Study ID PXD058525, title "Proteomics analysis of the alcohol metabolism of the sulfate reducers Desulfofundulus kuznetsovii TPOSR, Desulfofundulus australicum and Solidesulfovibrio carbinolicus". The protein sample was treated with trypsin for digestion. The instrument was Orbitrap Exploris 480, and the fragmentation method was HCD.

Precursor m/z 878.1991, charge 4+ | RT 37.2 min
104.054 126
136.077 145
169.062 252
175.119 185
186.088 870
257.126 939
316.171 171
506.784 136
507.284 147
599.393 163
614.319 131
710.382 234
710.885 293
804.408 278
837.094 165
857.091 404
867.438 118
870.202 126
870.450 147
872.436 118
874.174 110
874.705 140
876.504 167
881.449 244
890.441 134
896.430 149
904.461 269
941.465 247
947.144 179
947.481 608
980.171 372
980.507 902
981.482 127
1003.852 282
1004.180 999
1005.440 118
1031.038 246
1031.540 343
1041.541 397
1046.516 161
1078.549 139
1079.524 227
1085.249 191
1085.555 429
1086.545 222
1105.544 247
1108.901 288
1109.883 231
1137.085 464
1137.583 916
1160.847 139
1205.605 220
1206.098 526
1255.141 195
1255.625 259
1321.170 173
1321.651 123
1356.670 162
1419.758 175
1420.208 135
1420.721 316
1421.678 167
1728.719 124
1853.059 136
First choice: GQAMLAVQAMVHPDERLNEPYFHFEPLTIR
Conf.: firm
Calculated monoisotopic mass: 3508.7384 Da | Share of listed intensity explained: 61% | Cleavages seen: 17 of 29 | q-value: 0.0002 | Measured neutral mass: 3508.767 Da
Assigned peaks:
175.12 y1
599.39 y5
506.78 y8^2
1419.76 y11
710.38 y11^2
1031.04 y16^2
1137.09 y18^2
1205.61 y19^2
1255.14 y20^2
837.09 y20^3
904.46 y22^3
1420.21 y23^2
947.14 y23^3
980.17 y24^3
1003.85 y25^3
1041.54 y26^3
1108.90 y28^3
186.09 b2
257.13 b3
870.45 b9
981.48 b18^2
169.06 b2-17
1085.56 b20-18^2
316.17 internal AML
104.05 immonium M
136.08 immonium Y
507.28 y8^2 13C
710.89 y11^2 13C
980.51 y24^3 13C
1031.54 y16^2 13C
1137.58 y18^2 13C
1206.10 y19^2 13C
1420.72 y23^2 13C